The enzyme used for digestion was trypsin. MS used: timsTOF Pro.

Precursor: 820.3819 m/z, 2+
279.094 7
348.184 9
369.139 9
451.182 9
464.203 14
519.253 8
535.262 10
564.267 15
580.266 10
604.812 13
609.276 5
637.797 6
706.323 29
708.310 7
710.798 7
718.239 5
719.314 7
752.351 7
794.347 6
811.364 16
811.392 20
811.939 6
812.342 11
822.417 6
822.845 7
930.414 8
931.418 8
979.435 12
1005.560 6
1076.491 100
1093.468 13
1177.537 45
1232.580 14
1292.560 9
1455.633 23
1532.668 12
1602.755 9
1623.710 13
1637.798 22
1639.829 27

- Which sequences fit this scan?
  AIYDTPC(+57.02)ILEDDSK
Posterior probability: 99%

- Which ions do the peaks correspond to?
  1076.491: y9; 1177.537: y10; 706.323: y6; 1455.633: y12; 811.364: p-H2O++; 564.267: b5; 464.203: y4; 979.435: y8; 580.266: y10-H2O++; 1292.560: y11; 719.314: y12-H2O++